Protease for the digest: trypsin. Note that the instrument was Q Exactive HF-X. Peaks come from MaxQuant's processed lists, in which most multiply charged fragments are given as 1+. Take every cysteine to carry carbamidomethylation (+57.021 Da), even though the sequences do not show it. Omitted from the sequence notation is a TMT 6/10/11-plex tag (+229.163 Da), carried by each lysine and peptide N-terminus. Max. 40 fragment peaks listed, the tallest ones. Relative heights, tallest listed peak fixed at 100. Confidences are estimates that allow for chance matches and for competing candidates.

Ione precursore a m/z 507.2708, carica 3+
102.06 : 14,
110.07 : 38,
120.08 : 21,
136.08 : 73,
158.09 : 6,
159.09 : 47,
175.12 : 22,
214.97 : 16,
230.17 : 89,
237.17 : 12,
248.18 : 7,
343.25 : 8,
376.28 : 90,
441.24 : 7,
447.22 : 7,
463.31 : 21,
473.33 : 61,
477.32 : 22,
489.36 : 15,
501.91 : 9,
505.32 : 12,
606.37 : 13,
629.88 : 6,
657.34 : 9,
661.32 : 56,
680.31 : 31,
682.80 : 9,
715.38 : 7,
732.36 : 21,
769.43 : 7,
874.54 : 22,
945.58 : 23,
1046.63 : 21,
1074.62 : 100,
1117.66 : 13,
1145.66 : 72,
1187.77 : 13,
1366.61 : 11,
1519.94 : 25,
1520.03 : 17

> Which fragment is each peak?
y1+ +K 376.28, y2+ +P 473.33, y2++ 237.17, b2+ +GC 447.22, b4+ +VD 661.32, b5+ +A 732.36, E immonium 102.06, W immonium 159.09, cleaved tag 230.17

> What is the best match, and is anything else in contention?
GCVDAWEPK, probability 0.99

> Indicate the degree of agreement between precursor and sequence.
0.0 ppm, based on a calculated m/z of 507.2708.

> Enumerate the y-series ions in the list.
y1 and y2.

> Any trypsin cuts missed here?
No missed sites.